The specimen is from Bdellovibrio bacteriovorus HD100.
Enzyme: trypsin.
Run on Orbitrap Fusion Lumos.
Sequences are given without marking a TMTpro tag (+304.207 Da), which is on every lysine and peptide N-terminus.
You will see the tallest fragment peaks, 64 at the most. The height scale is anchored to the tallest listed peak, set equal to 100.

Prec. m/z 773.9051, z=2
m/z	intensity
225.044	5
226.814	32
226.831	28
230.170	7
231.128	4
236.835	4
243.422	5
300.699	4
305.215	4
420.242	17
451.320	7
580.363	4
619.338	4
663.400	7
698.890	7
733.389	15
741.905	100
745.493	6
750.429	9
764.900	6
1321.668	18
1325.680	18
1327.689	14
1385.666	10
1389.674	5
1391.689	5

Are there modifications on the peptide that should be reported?
Yes. To be listed: oxidation on M6.

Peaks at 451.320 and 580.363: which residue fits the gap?
With a residue mass of 129.043, glutamate (E) matches the gap of 129.043.

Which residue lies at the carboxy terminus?
The residue is lysine (K).

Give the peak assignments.
741.905: p-CH4SO++; 420.242: b1+; 750.429: y4-CH4SO+; 451.320: y1+; 663.400: y3-CH4SO+; 764.900: p-H2O++; 580.363: y2+; 619.338: b3+; 305.215: tag ion

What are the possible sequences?
DAQNSM[+15.9949]EK
Estimated confidence: very strong

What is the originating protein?
Universal stress protein (Bd3193, Q6MIG5), residues 228 to 235.